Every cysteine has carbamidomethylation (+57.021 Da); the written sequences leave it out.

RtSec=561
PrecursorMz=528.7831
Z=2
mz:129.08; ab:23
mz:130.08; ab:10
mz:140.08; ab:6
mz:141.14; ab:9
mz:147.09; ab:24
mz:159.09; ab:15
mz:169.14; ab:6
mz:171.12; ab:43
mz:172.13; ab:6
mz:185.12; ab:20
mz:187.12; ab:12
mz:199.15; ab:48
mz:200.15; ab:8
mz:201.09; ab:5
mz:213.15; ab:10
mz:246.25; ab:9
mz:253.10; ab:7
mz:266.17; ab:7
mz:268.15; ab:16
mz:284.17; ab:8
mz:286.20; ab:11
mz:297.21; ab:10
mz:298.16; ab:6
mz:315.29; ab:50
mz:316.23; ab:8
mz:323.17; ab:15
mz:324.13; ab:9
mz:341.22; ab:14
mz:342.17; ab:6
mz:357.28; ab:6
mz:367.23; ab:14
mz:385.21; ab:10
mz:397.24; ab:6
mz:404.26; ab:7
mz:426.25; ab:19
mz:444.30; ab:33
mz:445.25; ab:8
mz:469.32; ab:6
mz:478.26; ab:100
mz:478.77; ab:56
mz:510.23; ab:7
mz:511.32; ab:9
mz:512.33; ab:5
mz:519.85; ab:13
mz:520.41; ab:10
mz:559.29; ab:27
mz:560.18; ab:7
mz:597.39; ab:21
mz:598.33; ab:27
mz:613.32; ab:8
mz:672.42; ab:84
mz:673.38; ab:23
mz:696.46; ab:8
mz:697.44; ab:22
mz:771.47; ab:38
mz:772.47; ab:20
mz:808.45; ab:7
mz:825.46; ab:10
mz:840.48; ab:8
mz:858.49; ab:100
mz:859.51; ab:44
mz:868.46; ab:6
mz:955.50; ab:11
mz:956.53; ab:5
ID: TPSVIDEPAK (99%)
Modified residues: none; Theoretical neutral mass: 1055.5499 Da; Matched intensity: 67%; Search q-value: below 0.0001; Source protein: A-type ATP synthase subunit I (Nmar_1693, A9A2R2); Species: Nitrosopumilus maritimus; Precursor neutral mass: 1055.552 Da; Order taken from the database: P8-A9
Labelled peaks:
y1 +K: 147.09
y3 +PA: 315.29
y4 +E: 444.30
y5 +D: 559.29
y6 +I: 672.42
y7 +V: 771.47
y8 +S: 858.49
y9 +P: 955.50
y9++: 478.26
b2 +TP: 199.15
b3 +S: 286.20
b4 +V: 385.21
b6 +ID: 613.32
y1-H2O: 129.08
y3-H2O: 297.21
y4-H2O: 426.25
y8-H2O: 840.48
y9-H2O++: 469.32
b3-H2O: 268.15
b4-H2O: 367.23
a2: 171.12
a4: 357.28
precursor-H2O++: 519.85
y4 isotope: 445.25
y5 isotope: 560.18
y6 isotope: 673.38
y7 isotope: 772.47
y8 isotope: 859.51
y9 isotope: 956.53

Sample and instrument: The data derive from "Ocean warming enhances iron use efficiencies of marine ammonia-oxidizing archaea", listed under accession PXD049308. organism=Nitrosopumilus maritimus SCM1. Sample conditions: strain: SCM1; material: whole cells; medium: trace metal clean medium with 1 mM ammonia. The protease here was trypsin. Mass spectrometer used: Orbitrap Fusion. MS2 resolution: low (0.5 m/z tolerance).